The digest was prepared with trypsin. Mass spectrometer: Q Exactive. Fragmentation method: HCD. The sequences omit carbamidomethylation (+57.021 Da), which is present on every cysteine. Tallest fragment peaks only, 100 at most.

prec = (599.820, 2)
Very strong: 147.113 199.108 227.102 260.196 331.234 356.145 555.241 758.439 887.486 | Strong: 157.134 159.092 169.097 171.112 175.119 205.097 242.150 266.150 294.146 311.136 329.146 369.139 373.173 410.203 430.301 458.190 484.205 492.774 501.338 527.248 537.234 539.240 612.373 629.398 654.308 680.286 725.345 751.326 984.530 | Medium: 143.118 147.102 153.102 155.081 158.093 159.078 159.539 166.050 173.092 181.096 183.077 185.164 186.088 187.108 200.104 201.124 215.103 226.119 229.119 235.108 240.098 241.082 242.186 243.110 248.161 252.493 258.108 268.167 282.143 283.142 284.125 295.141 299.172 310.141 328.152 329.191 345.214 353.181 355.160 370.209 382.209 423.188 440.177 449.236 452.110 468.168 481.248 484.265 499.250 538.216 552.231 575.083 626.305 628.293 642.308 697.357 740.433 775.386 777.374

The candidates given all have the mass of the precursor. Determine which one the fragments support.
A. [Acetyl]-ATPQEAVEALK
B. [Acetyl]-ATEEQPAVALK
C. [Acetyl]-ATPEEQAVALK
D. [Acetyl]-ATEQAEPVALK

Option: C; peptide: [Acetyl]-ATPEEQAVALK.

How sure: 99%
Peak annotations:
* 147.113 = y(1)
* 187.108 = a(2)
* 215.103 = b(2)
* 242.150 = int. AVA
* 242.186 = y(2)-18
* 260.196 = y(2)
* 294.146 = b(3)-18
* 299.172 = int. QAV
* 310.141 = int. TPE-18
* 311.136 = int. EQA-18
* 328.152 = int. TPE
* 329.146 = int. EQA
* 331.234 = y(3)
* 356.145 = int. PEE
* 370.209 = int. QAVA
* 423.188 = b(4)-18
* 430.301 = y(4)
* 458.190 = int. EEQA
* 484.205 = int. PEEQ
* 484.265 = y(9)-17^2
* 492.774 = y(9)^2
* 501.338 = y(5)
* 552.231 = b(5)-18
* 555.241 = int. PEEQA
* 612.373 = y(6)-17
* 629.398 = y(6)
* 654.308 = int. PEEQAV
* 680.286 = b(6)-18
* 740.433 = y(7)-18
* 751.326 = b(7)-18
* 758.439 = y(7)
* 887.486 = y(8)
* 984.530 = y(9)